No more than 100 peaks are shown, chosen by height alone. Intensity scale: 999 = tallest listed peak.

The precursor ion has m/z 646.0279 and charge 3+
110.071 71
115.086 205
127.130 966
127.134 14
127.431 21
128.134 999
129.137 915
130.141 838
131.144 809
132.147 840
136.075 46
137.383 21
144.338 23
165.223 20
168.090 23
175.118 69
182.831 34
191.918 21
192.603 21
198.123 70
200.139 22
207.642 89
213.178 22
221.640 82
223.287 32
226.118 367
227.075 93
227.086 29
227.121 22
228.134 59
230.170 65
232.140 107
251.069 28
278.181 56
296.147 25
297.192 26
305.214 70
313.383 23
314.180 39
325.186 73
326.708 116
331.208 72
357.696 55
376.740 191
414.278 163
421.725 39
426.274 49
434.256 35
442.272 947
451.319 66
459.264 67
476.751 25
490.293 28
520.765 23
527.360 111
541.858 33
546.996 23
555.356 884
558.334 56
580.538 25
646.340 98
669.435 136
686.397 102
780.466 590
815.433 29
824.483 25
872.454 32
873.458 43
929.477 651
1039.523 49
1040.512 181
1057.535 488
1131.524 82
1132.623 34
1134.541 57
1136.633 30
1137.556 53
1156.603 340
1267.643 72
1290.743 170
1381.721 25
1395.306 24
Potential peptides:
1) [+304.2071]-HLPQVQGGEQVQVGR | 99%
Modified residues: a TMTpro tag on the N-terminus | Molecular formula: C77[13C]7H139N25[15N]2O25 | Calculated mass: 1935.0611 Da | Precursor mass error: +0.4 ppm | Bonds covered: 14 of 14 | Precursor neutral mass: 1935.062 Da | Residues whose order the peaks leave open: none
Fragment assignments: 110.071 immonium H, 127.130 reporter ion, 127.134 reporter ion, 128.134 reporter ion, 129.137 reporter ion, 130.141 reporter ion, 131.144 reporter ion, 132.147 reporter ion, 175.118 y1, 198.123 int PQ-CO, 200.139 int QV-CO, 221.640 b1++, 226.118 int PQ, 227.121 int PQ iso1, 228.134 int QV, 232.140 y2, 278.181 b2++, 305.214 tag ion, 314.180 y3-NH3, 325.186 int PQV, 326.708 b3++, 331.208 y3, 414.278 a1, 442.272 b1, 459.264 y4, 527.360 a2, 555.356 b2, 558.334 y5, 686.397 y6, 780.466 b4, 815.433 y7, 872.454 y8, 929.477 y9, 1039.523 y10-H2O, 1040.512 y10-NH3, 1057.535 y10, 1156.603 y11, 1267.643 y12-NH3, 1381.721 y13

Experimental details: The sample was digested using trypsin. Spectra from Orbitrap Exploris 480. These are deconvoluted peaks, so an ion of higher charge, the precursor included, can appear at its 1+ m/z.